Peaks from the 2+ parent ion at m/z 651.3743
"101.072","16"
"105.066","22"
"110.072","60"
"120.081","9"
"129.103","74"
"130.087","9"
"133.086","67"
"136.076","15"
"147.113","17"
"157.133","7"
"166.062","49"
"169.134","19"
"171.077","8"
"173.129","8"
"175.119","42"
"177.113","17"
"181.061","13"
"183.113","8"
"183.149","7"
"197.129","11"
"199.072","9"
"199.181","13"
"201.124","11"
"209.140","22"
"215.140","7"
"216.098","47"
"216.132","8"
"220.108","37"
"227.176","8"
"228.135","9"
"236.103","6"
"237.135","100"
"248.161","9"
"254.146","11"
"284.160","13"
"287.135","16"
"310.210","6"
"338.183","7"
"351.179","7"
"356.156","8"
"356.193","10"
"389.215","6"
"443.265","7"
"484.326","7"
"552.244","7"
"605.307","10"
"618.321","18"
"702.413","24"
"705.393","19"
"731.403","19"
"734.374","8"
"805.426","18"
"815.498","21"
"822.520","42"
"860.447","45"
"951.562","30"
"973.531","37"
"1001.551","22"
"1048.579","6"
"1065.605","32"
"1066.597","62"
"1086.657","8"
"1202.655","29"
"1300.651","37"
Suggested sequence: SQASIIGVNLATK - good, 90%
Share of listed intensity explained: 19%
Source protein: Kinesin-like protein KIF20B (KIF20B, Q96Q89)
Position in protein: 1712-1724
Protein's organism: Homo sapiens
Neutral mass: 1300.734 Da
Order taken from the database: S1-Q2, S4-I5, G7-A11
What each peak is:
imm Q	101.072
y1-H2O	129.103
y1-NH3	130.087
y1	147.113
b2-NH3	199.072
b2	216.098
y2	248.161
b3	287.135
b4-H2O	356.156
y7	702.413
y8	815.498
y11	1086.657

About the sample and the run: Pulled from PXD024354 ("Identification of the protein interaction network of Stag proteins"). The sample is from Homo sapiens. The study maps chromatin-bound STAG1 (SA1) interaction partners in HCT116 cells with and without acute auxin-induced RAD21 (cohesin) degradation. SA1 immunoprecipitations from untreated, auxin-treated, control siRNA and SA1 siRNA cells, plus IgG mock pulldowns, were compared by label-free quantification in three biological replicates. Sample conditions: strain: HCT116 RAD21-mAID-mClover OsTIR1; material: chromatin-bound protein immunoprecipitate. Enzyme used for proteolysis: trypsin. Spectra were acquired on Q Exactive. The software merged each recognised isotope cluster into one peak at charge 1.